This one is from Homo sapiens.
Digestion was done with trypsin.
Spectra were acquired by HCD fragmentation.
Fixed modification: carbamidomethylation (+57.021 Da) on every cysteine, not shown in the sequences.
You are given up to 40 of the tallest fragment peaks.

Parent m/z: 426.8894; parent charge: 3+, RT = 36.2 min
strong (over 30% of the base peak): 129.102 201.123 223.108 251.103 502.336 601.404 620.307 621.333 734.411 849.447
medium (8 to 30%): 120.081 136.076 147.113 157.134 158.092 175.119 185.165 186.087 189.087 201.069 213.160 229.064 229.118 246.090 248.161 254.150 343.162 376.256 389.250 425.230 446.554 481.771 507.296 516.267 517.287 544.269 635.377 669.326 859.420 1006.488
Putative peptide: MNALDLNMKTK
Probability: 0.99
Other possibilities: none
Modified residues: none
Formula: C53H95N15O17S2
Monoisotopic mass: 1277.6472 Da
Error: -0.6 ppm
Backbone bonds with an ion: 9 of 10
Organism: Homo sapiens
Matched peaks: y7 at 849.447, y6 at 734.411, y1-H2O at 129.102, y5 at 621.333, b2 at 246.090, DLN internal at 343.162, y1 at 147.113, y2 at 248.161, y4 at 507.296, y3 at 376.256, y7(2+) at 425.230, y9(2+) at 517.287, y4(2+) at 254.150, y8(2+) at 481.771, b2-NH3 at 229.064